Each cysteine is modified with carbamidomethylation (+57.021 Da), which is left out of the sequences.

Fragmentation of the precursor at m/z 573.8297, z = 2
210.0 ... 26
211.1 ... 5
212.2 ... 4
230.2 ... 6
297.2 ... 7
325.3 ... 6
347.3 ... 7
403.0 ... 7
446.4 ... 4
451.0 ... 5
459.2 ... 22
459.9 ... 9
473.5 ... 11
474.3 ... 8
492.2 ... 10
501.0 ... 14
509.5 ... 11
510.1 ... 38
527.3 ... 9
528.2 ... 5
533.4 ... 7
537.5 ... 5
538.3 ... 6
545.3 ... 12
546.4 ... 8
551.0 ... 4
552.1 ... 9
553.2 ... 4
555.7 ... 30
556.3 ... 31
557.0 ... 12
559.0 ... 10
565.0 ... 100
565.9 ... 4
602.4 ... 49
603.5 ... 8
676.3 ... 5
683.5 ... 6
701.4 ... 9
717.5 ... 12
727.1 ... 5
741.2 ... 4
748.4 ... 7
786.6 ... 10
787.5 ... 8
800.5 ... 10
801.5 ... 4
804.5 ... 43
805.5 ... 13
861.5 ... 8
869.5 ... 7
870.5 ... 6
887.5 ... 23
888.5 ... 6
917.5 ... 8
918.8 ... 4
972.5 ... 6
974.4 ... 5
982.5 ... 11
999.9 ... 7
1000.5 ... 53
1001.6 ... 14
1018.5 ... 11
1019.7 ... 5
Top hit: GATLSDRVSLK
Posterior probability: 0.99
Modified residues: none
Calculated mass: 1145.6404 Da
Matched intensity: 57%
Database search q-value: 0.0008
From protein: DNA sliding clamp PCNA (Tb09.160.3710, Q38F34)
Position in protein: 251-261
Species: Trypanosoma brucei
Order taken from the database: G1-A2
Fragment assignments: 230.2 b3+; 325.3 b4-H2O+; 347.3 y3+; 446.4 y4+; 501.0 b10++ or y9-H2O++; 510.1 y9++; 527.3 b6-H2O+; 545.3 b6+; 565.0 prec-H2O++; 602.4 y5+; 603.5 y5+ iso1; 701.4 b7+; 717.5 y6+; 800.5 b8+; 801.5 b8+ iso1; 804.5 y7+; 805.5 y7+ iso1; 869.5 b9-H2O+; 887.5 b9+; 888.5 b9+ iso1; 917.5 y8+; 982.5 b10-H2O+; 1000.5 b10+; 1018.5 y9+; 1019.7 y9+ iso1

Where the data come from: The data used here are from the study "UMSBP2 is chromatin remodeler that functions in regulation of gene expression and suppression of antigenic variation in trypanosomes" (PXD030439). Origin (species): Trypanosoma brucei. Digested with trypsin. Data were collected with CID fragmentation on LTQ Orbitrap. Fragment m/z values are accurate only to about 0.5.